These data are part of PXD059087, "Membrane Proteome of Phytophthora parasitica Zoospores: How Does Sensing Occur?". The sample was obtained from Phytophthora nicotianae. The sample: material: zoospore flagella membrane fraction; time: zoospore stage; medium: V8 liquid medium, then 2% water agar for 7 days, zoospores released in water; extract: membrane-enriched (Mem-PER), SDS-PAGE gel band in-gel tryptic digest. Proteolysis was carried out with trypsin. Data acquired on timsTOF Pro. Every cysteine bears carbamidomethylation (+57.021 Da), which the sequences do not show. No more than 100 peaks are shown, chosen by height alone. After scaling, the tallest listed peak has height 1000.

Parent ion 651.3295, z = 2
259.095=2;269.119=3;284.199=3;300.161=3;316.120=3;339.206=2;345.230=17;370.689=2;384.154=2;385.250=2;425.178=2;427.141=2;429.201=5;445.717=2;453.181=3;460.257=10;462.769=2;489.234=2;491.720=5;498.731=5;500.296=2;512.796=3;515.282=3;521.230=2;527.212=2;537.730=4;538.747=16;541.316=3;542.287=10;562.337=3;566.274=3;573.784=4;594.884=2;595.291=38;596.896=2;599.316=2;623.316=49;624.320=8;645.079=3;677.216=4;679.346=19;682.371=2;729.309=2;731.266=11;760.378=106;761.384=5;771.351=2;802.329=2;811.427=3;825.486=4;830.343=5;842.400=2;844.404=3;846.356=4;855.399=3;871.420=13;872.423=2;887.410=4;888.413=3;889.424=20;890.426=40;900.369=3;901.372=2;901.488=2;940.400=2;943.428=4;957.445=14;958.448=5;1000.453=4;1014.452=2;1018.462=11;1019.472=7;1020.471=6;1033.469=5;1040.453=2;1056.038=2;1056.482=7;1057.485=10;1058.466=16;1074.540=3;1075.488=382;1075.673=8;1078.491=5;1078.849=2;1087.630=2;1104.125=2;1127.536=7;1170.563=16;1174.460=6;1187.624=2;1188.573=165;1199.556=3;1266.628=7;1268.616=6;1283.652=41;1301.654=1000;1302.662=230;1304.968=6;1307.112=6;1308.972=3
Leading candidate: IIGQ(deam)EHYDVAR
Estimated confidence: confident
Molecular formula: C57H88N16O19
Precursor neutral mass: 1300.644 Da
Peak labels: Q(deam)E internal 259.095; b3 284.199; y3 345.230; IGQ(deam)E internal 429.201; y4 460.257; b5 542.287; y5 623.316; y5+i 624.320; b6 679.346; y6 760.378; y6+i 761.384; y7-H2O 871.420; y7-H2O+i 872.423; y7 889.424; b8 957.445; b8+i 958.448; y8-H2O 1000.453; y8 1018.462; y8+i 1019.472; y8+2i 1020.471; y9-H2O 1057.485; y9-NH3 1058.466; y9 1075.488; b10 1127.536; y10-H2O 1170.563; y10 1188.573; parent 1301.654; parent+i 1302.662